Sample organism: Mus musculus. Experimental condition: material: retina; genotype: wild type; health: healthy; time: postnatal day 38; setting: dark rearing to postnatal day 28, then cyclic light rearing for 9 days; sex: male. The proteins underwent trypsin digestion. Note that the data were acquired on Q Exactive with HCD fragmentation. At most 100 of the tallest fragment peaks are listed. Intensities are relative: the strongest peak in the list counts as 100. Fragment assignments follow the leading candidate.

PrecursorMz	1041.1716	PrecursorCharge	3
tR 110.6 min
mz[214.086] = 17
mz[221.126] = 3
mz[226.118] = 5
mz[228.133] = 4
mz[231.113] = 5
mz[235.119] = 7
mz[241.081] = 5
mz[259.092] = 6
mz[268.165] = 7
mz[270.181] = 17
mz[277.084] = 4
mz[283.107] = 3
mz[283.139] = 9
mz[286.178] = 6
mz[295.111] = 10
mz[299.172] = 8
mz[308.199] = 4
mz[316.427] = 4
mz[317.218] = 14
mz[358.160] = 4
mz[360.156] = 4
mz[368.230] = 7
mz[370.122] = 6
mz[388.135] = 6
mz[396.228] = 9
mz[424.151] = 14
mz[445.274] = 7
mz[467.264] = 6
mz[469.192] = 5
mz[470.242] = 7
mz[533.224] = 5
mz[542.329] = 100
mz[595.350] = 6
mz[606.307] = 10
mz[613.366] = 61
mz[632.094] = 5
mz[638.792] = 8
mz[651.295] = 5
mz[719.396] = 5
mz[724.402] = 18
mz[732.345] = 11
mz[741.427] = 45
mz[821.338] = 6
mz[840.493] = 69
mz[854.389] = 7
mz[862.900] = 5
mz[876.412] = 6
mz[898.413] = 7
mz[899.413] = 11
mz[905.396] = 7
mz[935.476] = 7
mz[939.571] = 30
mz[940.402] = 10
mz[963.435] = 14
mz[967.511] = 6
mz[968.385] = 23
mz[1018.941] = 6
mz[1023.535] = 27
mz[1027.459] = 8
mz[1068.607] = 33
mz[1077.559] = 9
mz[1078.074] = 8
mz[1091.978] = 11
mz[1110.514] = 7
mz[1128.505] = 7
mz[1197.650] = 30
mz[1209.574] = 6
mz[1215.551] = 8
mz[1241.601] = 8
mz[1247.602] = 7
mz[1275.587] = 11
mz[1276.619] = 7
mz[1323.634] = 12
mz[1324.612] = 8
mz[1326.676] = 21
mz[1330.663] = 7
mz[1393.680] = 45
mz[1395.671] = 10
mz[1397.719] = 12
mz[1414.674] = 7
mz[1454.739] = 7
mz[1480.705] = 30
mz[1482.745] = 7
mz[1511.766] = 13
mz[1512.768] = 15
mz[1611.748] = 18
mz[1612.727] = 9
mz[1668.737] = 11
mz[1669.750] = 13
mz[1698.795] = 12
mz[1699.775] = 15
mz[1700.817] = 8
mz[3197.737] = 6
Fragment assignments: {"int PQ": 226.118, "int VQ": 228.133, "b2-CH4SO": 231.113, "int PH": 235.119, "int EE-H2O": 241.081, "int EE": 259.092, "int M(ox)E": 277.084, "int PQG": 283.139, "b2": 295.111, "int VQA": 299.172, "int PPL": 308.199, "y3": 317.218, "int EEV": 358.160, "b3-CH4SO": 360.156, "int EEE-H2O": 370.122, "int EEE": 388.135, "b3": 424.151, "y4": 445.274, "b8(2+)": 533.224, "y5": 542.329, "y6": 613.366, "y7-NH3": 724.402, "b12(2+)": 732.345, "y7": 741.427, "b6": 821.338, "y8": 840.493, "b15(2+)": 862.900, "b16(2+)": 898.413, "y9": 939.571, "a7": 940.402, "b7": 968.385, "b18(2+)": 1027.459, "y10": 1068.607, "y21(2+)": 1077.559, "b19(2+)": 1091.978, "y11": 1197.650, "b10": 1275.587, "y12": 1326.676, "y13": 1397.719, "y14": 1454.739, "y15": 1511.766, "y15 isotope": 1512.768}
First choice: FM(ox)EYPHFPPLSTFGGAEEEVVQAPQGIK
Confidence: almost certain, 99%
PTMs: oxidation on M2
Calculated monoisotopic mass: 3120.4903 Da
Share of listed intensity explained: 58%
Backbone bonds with an ion: 20 of 27
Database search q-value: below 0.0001
From protein: LBH domain containing 1 (Lbhd1, A0A087WPA0)
Taxon: Mus musculus
Precursor neutral mass: 3120.493 Da
Order not shown by the fragments: F1-M2, Y4-H6, P9-L10, S11-T12, G26-K28